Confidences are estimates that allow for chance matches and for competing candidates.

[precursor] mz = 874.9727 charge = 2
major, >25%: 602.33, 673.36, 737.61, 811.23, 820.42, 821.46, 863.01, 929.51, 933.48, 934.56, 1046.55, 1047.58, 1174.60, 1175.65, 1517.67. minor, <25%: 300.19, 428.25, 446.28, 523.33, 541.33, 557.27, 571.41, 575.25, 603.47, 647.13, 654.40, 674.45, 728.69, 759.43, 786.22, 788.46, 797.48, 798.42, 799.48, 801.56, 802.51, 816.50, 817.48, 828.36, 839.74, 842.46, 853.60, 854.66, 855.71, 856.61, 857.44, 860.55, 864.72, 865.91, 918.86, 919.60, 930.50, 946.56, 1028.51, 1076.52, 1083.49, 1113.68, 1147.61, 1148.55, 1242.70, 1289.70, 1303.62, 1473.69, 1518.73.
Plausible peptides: {"AGFPSDKLIFAGVVDGR": "99%"}
Modified residues: none; Chemical formula: C80H125N21O23; Calculated monoisotopic mass: 1747.9257 Da; Precursor error: +2.9 ppm; Measured neutral mass: 1747.931 Da; Residues the ladder does not order: P4-S5, G12-V13, V14-D15, G16-R17
Ion assignments: 446.28: y4 | 602.33: y6 | 673.36: y7 | 820.42: y8 | 933.48: y9 | 1046.55: y10 | 1174.60: y11 | 1289.70: y12 | 1473.69: y14 | 737.61: y14 2+ | 811.23: y15 2+ | 839.74: y16 2+ | 575.25: b6 | 816.50: b8 | 929.51: b9 | 1076.52: b10 | 1147.61: b11 | 1303.62: b13 | 1517.67: b15 | 759.43: b15 2+ | 428.25: y4-H2O | 1028.51: y10-H2O | 557.27: b6-H2O | 798.42: b8-H2O | 865.91: precursor-H2O 2+ | 603.47: y6 13C | 674.45: y7 13C | 817.48: b8 13C | 821.46: y8 13C | 930.50: b9 13C | 934.56: y9 13C | 1047.58: y10 13C | 1148.55: b11 13C | 1175.65: y11 13C | 1518.73: b15 13C

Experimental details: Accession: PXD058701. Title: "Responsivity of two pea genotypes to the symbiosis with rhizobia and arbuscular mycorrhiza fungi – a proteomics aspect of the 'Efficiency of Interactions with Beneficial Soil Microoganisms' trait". The specimen is from Lathyrus oleraceus. The sample: strain: k-3358 (low responsive); material: root; treatment: non-inoculated control; time: 4 weeks growth; medium: non-sterile soil. Digestion: trypsin. For these measurements the instrument was LTQ Orbitrap and fragmentation was done by CID. Fragment m/z values are accurate only to about 0.5.